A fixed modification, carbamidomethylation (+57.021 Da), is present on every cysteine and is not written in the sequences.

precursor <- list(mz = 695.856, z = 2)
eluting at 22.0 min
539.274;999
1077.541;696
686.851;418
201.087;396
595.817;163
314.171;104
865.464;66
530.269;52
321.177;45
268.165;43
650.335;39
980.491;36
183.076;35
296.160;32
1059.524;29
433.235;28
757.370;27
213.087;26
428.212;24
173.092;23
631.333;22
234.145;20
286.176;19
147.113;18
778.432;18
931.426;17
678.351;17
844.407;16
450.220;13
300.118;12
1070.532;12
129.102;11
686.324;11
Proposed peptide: EAIPDSKSLESSK
ID confidence: 0.99
Chemical formula: C58H99N15O24
Calculated mass: 1389.6987 Da
Share of listed intensity explained: 96%
Neutral mass: 1389.697 Da
Residues the ladder does not order: S8-L9
Marked peaks:
m/z 129.102: y1-H2O
m/z 147.113: y1
m/z 173.092: a2
m/z 183.076: b2-H2O
m/z 201.087: b2
m/z 213.087: PD internal
m/z 234.145: y2
m/z 286.176: a3
m/z 296.160: b3-H2O
m/z 300.118: PDS internal
m/z 314.171: b3
m/z 321.177: y3
m/z 428.212: PDSK internal
m/z 433.235: y8 2+
m/z 450.220: y4
m/z 530.269: y10-H2O 2+
m/z 539.274: y10 2+
m/z 595.817: y11 2+
m/z 631.333: y12 2+
m/z 650.335: y6
m/z 686.851: prec-H2O 2+
m/z 778.432: y7
m/z 865.464: y8
m/z 980.491: y9
m/z 1059.524: y10-H2O
m/z 1070.532: b10
m/z 1077.541: y10

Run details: Experimental condition: run type: standard. Fragmented by HCD. These are synthetic peptides, not a digest.